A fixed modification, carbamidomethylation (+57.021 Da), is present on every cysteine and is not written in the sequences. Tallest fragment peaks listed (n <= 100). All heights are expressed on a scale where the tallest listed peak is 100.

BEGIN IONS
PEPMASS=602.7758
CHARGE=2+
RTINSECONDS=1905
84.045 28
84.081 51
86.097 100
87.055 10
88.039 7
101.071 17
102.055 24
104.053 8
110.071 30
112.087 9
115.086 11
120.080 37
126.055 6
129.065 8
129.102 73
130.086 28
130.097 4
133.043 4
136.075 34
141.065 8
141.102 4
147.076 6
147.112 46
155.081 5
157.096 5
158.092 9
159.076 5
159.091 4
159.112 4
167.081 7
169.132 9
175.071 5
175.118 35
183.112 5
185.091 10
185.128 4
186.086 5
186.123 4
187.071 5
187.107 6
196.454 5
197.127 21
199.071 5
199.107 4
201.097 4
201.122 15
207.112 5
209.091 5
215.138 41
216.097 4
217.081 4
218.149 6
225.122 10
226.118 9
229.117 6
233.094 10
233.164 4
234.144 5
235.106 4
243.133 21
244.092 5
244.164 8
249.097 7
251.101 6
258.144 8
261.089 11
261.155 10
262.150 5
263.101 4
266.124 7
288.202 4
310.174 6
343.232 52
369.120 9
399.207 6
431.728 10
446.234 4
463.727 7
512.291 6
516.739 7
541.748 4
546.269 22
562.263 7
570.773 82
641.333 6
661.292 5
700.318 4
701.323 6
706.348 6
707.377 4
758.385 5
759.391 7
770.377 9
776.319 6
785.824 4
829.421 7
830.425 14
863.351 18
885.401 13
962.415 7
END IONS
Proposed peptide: ELVSDDPCAAK, 90%
Chemical formula: C49H81N13O20S; Monoisotopic mass: 1203.5442 Da; Precursor error: -5.9 ppm; Share of listed intensity explained: 40%; Protein match: Integrator complex subunit 10 (INTS10, A0A671X4J5); Protein positions: 16-26; Protein's organism: Sparus aurata; Measured neutral mass: 1203.537 Da; Order not fixed by the main ion series: E1-L2, P7-A9
Ions assigned: 86.097 imm(L/I) | 129.102 y_1-18 | 84.081 imm(K-17) | 147.112 y_1 | 215.138 a_2 | 130.086 y_1-17 | 84.045 imm(E-18) | 102.055 a_1 | 546.269 y_5 | 243.133 b_2 | 863.351 y_8 | 201.122 y_2-17 | 225.122 b_2-18 | 962.415 y_9 | 88.039 imm(D) | 776.319 y_7 | 218.149 y_2 | 661.292 y_6 | 133.043 imm(C(cam))

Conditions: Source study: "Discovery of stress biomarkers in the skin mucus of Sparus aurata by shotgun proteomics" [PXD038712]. Taxonomy: Sparus aurata. Sample conditions: material: skin mucus; treatment: hypoxia. Proteolytic enzyme: trypsin. For these measurements the instrument was Q Exactive.